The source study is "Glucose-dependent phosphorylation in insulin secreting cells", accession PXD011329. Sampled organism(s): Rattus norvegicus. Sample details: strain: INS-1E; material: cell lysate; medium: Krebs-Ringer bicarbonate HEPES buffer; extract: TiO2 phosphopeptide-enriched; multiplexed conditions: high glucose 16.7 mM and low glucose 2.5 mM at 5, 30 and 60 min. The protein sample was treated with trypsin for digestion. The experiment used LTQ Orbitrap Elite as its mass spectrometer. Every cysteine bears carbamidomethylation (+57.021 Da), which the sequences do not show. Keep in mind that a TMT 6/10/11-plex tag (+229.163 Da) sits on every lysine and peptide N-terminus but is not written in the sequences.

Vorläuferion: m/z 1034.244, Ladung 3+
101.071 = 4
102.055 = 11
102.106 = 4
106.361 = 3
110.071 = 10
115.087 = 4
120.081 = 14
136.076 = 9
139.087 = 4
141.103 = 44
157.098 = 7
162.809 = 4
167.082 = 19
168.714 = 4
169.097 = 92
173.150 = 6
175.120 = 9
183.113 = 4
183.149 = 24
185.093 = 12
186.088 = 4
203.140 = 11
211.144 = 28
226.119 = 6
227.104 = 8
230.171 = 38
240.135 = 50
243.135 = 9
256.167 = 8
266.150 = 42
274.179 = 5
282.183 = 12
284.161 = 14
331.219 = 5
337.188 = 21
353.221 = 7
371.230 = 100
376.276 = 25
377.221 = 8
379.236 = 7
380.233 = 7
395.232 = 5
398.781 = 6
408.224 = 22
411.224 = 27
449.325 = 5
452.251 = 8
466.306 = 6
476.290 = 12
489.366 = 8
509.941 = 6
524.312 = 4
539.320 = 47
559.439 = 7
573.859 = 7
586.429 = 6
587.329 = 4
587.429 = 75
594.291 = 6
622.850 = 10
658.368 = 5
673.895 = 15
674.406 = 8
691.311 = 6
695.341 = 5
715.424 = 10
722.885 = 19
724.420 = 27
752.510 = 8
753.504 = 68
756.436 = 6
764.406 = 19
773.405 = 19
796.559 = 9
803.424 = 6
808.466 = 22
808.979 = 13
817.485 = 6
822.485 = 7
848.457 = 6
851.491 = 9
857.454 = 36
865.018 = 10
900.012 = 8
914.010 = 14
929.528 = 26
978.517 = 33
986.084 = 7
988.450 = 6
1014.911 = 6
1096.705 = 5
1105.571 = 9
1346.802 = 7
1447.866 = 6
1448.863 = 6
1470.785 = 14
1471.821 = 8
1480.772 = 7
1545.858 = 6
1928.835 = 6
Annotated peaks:
ion	m/z
y2 +AL	203.140
y3 +A	274.179
y4 +P	371.230
y6 +PA	539.320
y9 +PSV	822.485
b1 +K	587.429
b3 +PS(ph)	851.491
b6^2 +PPQ	587.329
b7^2 +A	622.850
b8^2 +A	658.368
b9^2 +E	722.885
b10^2 +T	773.405
b12^2 +PA	857.454
b13^2 +L	914.010
b14^2 +E	978.517
y3-18	256.167
y4-18	353.221
b3-98	753.504
b7-98^2	573.859
b9-98	1346.802
b9-98^2	673.895
b10-98^2	724.420
b10-18^2	764.406
b12-98^2	808.466
b12-18^2	848.457
b13-98^2	865.018
b14-98^2	929.528
b15-98^2	986.084
a1	559.439
internal PA-28	141.103
internal PS-28	157.098
internal PS-18	167.082
internal PA	169.097
internal LP-28	183.149
internal PS	185.093
internal LP	211.144
internal PQ	226.119
internal APA	240.135
internal LE	243.135
internal PAP	266.150
internal PAL	282.183
internal PSV	284.161
internal PAPA	337.188
internal PLPS	395.232
internal PAPAA	408.224
internal PALE	411.224
internal PSVPA	452.251
internal PALEL	524.312
internal PPQAAE	594.291
Imm-Q	101.071
Imm-E	102.055
cleaved tag	230.171
Best candidate: KPS(ph)PPQAAETPALELPLPSVPAPAAL
Probability: 99%
Intensity explained: 76%; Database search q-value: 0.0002; Stretches of unproven order: P2-S3, P4-Q6, P11-A12, L15-L17, P18-V20, P21-A22, A25-L26